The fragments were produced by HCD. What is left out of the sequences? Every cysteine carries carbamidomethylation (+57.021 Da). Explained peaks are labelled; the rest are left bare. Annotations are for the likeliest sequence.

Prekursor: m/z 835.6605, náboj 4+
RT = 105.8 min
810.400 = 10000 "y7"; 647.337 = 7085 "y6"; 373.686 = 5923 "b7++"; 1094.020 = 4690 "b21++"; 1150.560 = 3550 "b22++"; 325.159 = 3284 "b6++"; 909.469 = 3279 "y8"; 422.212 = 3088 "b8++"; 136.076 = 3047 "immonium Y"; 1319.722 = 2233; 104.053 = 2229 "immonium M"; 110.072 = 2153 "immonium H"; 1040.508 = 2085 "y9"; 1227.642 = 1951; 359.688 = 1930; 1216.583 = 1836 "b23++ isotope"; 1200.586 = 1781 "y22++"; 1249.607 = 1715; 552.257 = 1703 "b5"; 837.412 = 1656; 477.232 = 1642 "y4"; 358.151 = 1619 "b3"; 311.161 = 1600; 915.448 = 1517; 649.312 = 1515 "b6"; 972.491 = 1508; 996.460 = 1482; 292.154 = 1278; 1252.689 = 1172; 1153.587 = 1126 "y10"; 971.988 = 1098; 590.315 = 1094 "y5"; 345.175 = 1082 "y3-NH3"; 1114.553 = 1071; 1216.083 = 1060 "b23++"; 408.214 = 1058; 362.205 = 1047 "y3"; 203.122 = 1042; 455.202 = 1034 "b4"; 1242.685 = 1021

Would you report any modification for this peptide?
Modifications to report: none.

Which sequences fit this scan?
YGHPPPPPPPPEYGPHADSPVLMVYGLDQSK
Estimated probability: 0.99

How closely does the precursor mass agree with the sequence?
Against the calculated m/z of 835.6590, the error is +1.8 ppm.

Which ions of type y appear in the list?
y3, y4, y5, y6, y7, y8, y9, y10 and y22.